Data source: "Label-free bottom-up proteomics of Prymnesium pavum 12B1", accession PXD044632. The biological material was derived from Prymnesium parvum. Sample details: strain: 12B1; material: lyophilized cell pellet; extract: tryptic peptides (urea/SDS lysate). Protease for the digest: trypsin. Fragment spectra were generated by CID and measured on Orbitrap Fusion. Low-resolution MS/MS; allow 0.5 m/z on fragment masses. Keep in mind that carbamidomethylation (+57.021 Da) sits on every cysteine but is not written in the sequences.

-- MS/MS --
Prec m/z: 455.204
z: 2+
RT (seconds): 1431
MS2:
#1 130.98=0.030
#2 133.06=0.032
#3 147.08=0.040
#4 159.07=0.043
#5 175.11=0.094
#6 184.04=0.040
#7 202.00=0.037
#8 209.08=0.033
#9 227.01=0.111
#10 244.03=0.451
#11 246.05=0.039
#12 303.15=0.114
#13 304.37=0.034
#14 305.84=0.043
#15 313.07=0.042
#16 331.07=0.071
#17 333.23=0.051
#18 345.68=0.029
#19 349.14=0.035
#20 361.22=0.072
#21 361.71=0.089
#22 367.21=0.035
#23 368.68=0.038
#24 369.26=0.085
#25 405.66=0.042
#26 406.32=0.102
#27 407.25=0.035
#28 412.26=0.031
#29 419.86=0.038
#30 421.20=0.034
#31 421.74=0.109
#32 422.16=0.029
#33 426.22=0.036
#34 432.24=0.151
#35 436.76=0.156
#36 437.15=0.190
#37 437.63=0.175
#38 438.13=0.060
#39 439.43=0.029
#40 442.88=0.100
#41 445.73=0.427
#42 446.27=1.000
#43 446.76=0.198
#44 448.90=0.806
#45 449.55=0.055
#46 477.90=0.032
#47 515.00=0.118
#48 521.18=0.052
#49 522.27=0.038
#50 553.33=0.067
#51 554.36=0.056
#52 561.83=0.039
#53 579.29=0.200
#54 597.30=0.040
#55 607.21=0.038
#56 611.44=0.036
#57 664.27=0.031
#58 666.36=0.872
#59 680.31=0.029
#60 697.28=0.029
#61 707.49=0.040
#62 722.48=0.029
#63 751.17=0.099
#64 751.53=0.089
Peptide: DQSFEGAR - high
Modified residues: none; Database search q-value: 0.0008; Taxon: Prymnesium parvum; Precursor neutral mass: 908.393 Da
Ion assignments:
175.11  y1
432.24  y4
579.29  y5
666.36  y6
244.03  b2
331.07  b3
607.21  b5
664.27  b6
227.01  b2-NH3
313.07  b3-H2O
303.15  y3 or a3
446.27  precursor-H2O 2+